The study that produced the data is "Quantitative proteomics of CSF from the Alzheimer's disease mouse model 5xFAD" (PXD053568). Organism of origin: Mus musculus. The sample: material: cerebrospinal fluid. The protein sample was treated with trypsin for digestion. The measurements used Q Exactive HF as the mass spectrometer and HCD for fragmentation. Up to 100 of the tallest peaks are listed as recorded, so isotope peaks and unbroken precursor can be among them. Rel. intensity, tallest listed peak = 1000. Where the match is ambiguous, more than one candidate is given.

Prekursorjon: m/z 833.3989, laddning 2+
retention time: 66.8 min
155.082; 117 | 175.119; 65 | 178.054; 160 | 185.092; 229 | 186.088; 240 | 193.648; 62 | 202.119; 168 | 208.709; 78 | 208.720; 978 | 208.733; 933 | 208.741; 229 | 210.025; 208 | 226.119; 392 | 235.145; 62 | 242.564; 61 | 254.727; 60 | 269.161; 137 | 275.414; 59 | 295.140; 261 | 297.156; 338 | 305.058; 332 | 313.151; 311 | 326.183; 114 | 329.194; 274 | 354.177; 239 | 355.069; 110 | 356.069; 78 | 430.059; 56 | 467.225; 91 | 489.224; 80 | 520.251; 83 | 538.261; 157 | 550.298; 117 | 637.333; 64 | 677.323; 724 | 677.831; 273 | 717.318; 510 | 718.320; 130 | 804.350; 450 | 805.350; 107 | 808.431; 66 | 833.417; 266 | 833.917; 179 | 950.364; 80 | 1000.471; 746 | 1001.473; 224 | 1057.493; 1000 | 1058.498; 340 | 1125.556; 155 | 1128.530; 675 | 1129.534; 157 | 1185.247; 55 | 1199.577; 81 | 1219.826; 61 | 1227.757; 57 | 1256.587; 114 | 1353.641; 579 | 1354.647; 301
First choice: (+27.99)-VGQPGAAGPVSPMC(+57.02)PGR (0.70)
Observed mass: 1664.783 Da
Peak labels:
155.082: int PG
175.119: y1
185.092: b2
186.088: int GQ
226.119: int QP
295.140: b3-H2O
297.156: int PGAA
313.151: b3
329.194: y3
354.177: int QPGA
467.225: b5
489.224: y4
520.251: b6-H2O
538.261: b6
677.323: y14^2+
677.831: y14^2+ 13C
717.318: y6
718.320: y6 13C
804.350: y7
805.350: y7 13C
1000.471: y9
1001.473: y9 13C
1057.493: y10
1058.498: y10 13C
1128.530: y11
1129.534: y11 13C
1199.577: y12
1256.587: y13
1353.641: y14
1354.647: y14 13C